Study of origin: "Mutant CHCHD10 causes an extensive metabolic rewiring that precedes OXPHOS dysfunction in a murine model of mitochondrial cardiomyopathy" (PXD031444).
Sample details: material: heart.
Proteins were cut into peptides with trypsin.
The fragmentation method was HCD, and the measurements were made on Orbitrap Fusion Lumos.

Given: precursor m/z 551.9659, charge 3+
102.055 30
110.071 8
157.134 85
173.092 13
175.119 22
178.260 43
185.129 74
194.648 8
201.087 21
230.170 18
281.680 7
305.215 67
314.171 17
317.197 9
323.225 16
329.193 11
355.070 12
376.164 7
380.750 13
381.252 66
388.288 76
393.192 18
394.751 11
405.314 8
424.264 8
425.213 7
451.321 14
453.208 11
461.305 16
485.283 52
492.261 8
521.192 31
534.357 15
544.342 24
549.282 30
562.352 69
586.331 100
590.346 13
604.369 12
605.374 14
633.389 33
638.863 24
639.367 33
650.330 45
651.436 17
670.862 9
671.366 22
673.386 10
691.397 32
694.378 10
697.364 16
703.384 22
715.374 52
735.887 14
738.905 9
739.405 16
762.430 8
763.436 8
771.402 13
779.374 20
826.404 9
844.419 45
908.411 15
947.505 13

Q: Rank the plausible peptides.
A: LAEK(tmtpro)EETGVAM(ox)R [confident]

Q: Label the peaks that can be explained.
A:
175.119,y1
393.192,y3
492.261,y4
549.282,y5
650.330,y6
779.374,y7
908.411,y8
670.862,y9++
185.129,b2
314.171,b3
329.193,y3-CH4SO
376.164,y3-NH3
485.283,y5-CH4SO
586.331,y6-CH4SO
715.374,y7-CH4SO
844.419,y8-CH4SO
638.863,y9-CH4SO++
157.134,a2
633.389,AEK(tmtpro) internal
673.386,EK(tmtpro)E-H2O internal
691.397,EK(tmtpro)E internal
762.430,AEK(tmtpro)E internal
102.055,immonium E
305.215,cleaved tag
639.367,y9-CH4SO++ iso1